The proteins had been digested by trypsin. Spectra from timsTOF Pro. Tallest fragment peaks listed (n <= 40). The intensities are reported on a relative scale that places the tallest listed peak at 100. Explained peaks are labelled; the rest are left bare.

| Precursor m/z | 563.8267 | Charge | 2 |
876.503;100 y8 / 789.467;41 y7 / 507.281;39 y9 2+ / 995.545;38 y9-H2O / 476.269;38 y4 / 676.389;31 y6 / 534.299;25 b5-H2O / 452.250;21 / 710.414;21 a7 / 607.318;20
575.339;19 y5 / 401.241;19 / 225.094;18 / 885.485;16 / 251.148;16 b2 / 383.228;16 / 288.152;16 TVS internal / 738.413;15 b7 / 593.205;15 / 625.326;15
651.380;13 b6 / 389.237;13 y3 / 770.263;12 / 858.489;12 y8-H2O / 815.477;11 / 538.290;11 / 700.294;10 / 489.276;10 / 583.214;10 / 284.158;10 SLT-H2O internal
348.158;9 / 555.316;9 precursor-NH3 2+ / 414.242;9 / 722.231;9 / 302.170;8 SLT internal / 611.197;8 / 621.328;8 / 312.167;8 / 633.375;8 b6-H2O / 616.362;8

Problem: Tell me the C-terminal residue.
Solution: The residue is lysine (K).

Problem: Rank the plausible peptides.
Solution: LHSLTVSLEK
Est. probability: 0.99

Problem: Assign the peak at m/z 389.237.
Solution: m/z 389.237 is due to y3, that is, the last 3 residues (LEK), charge 1+.

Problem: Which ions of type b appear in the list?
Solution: b2, b6 and b7.